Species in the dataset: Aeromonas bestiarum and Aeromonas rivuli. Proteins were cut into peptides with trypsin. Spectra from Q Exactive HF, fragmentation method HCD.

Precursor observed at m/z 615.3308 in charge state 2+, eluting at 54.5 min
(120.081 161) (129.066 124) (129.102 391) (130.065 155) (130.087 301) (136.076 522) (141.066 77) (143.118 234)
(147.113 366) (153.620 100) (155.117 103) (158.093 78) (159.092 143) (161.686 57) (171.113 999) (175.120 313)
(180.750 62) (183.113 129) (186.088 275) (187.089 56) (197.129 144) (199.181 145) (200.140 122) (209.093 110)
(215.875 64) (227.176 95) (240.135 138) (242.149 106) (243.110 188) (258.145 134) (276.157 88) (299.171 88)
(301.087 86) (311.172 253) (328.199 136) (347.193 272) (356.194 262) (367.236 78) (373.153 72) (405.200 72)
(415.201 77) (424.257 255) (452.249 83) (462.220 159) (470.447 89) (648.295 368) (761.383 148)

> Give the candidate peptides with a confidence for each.
IGANLIWDAEK
Certainty: confident, 99%

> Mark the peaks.
* 147.11 = y1 +K
* 276.16 = y2 +E
* 347.19 = y3 +A
* 462.22 = y4 +D
* 648.30 = y5 +W
* 761.38 = y6 +I
* 171.11 = b2 +IG
* 242.15 = b3 +A
* 356.19 = b4 +N
* 129.10 = y1-H2O
* 130.09 = y1-NH3
* 258.15 = y2-H2O
* 452.25 = b5-NH3
* 143.12 = a2
* 328.20 = a4
* 129.07 = internal GA
* 158.09 = internal AN-CO
* 186.09 = internal AN
* 199.18 = internal LI-CO
* 227.18 = internal LI
* 243.11 = internal GAN
* 299.17 = internal ANL
* 373.15 = internal WDA
* 415.20 = internal IWD
* 159.09 = immonium W

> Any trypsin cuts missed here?
Zero missed sites.

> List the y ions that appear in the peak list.
y1, y2, y3, y4, y5 and y6.

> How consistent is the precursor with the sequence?
Referenced to the computed m/z of 615.3299, the error is +1.5 ppm.